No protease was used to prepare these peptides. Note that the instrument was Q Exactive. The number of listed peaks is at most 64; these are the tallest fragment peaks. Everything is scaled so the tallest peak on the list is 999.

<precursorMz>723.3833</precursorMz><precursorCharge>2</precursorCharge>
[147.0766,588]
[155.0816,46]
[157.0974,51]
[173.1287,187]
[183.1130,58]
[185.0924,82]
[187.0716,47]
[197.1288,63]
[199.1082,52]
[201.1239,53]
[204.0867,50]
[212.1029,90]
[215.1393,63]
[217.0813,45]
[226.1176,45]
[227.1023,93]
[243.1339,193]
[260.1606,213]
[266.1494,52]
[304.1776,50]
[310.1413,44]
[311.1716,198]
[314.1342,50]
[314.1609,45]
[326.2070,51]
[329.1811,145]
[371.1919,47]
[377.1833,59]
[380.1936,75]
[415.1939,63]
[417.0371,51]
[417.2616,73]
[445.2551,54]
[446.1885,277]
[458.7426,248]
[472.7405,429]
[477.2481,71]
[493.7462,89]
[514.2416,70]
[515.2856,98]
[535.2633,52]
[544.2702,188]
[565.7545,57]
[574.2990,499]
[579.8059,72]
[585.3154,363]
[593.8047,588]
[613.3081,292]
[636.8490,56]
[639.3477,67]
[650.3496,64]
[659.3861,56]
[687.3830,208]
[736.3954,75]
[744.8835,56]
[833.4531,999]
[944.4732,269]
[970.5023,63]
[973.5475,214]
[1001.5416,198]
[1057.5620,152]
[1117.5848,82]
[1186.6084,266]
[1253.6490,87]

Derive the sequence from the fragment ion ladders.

The precursor is at m/z 723.3833, its charge is 2+, and its neutral mass is 1444.752 Da.

We read the y series from the C-terminus, starting from water plus a proton (19.018):
y1 147.0766: +128.0588 = Q
y2 260.1606: +113.0840 = L/I
y ion 639.3477: +379.1871 = an unassigned stretch
y ion 736.3954: +97.0477 = P
y ion 833.4531: +97.0577 = P
y ion 970.5023: +137.0492 = H
y ion 1117.5848: +147.0825 = F
Going from the last y ion to the whole peptide (MH+): 328.17 = an unassigned stretch

b ladder, read from the N-terminal end, beginning with a proton (1.007):
b2 201.1239: +200.1166 = tentatively L/I + S, or T + V, order unknown
b3 329.1811: +128.0572 = Q
b5 613.3081: +284.1270 = tentatively F + H, order unknown
b ion 944.4732: +331.1651 = an unassigned stretch
b ion 1057.5620: +113.0888 = L/I
b ion 1186.6084: +129.0464 = E
Mass difference, last b ion to MH+ minus H2O: 241.14 = tentatively L/I + Q, order unknown

Across the two ladders, b 944.4732 to the complement of y 639.3477: 137.05 = H

Sequence with mass gaps: (200.1166 Da)QFHPPHLELQ. Mass does not tell L from I, so L stands for either.

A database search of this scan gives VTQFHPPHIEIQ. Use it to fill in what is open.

200.1166: VT, 200.116 by calculation
The peptide's calculated mass is 1444.746 Da.

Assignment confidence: 0.99
Labelled peaks: 833.4531 y7; 147.0766 y1; 593.8047 b10^2+; 574.2990 internal-PPHIE; 472.7405 b8^2+; 585.3154 a5; 613.3081 b5; 944.4732 b8; 1186.6084 b10; 260.1606 y2; 687.3830 internal-PPHIEI; 311.1716 b3-18; 243.1339 y2-17; 173.1287 a2; 1057.5620 b9; 329.1811 b3; 1117.5848 y9; 736.3954 y6; 380.1936 internal-HIE; 477.2481 y8-17^2+; 514.2416 internal-TQFH; 639.3477 y5; 650.3496 b11^2+; 970.5023 y8; 377.1833 internal-TQF; 183.1130 b2-18; 445.2551 internal-PPHI; 201.1239 b2; 371.1919 y3-18